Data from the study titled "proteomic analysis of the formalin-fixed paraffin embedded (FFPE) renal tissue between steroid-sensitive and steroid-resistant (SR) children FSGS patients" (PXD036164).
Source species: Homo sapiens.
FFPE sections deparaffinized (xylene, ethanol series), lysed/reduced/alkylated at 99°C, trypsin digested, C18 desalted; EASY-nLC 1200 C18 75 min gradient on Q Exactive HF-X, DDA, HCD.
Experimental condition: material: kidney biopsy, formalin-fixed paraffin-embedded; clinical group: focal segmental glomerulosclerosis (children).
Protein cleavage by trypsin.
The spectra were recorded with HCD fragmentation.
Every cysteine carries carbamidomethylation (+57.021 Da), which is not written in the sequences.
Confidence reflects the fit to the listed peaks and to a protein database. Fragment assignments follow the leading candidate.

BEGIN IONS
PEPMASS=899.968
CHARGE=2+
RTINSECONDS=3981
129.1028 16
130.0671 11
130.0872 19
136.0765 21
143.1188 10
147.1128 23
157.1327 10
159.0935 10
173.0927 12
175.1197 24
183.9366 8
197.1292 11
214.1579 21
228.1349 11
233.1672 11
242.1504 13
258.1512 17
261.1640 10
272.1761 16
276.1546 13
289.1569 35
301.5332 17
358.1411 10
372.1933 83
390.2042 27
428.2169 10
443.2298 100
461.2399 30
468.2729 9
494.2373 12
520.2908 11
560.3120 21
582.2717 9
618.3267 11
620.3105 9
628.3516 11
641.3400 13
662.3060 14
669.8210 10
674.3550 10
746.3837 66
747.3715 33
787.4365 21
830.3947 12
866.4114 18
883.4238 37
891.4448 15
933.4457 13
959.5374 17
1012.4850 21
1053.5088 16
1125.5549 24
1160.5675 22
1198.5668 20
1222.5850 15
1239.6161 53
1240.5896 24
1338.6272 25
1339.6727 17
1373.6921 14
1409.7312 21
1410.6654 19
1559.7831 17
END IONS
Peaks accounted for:
147.1128  y1
276.1546  y2
520.2908  y4
746.3837  y6
883.4238  y7
1012.4850  y8
1125.5549  y9
1239.6161  y10
620.3105  y10²⁺
1409.7312  y12
289.1569  b2
390.2042  b3
461.2399  b4
560.3120  b5
674.3550  b6
787.4365  b7
1410.6654  b12
129.1028  y1-H2O
130.0872  y1-NH3
258.1512  y2-H2O
866.4114  y7-NH3
1222.5850  y10-NH3
747.3715  y13-NH3²⁺
372.1933  b3-H2O
443.2298  b4-H2O
261.1640  a2
891.4448  parent-NH3²⁺
173.0927  internal TA
228.1349  internal NL
494.2373  internal NLEH
Peptide: (+27.99)-FLTAVNLEHPEMLEK - 90%
Modified residues: formylation on the N-terminus | Monoisotopic mass: 1797.8971 Da | Cleavages seen: 12 of 14 | Source protein: Glutathione S-transferase kappa 1 (GSTK1, Q9Y2Q3)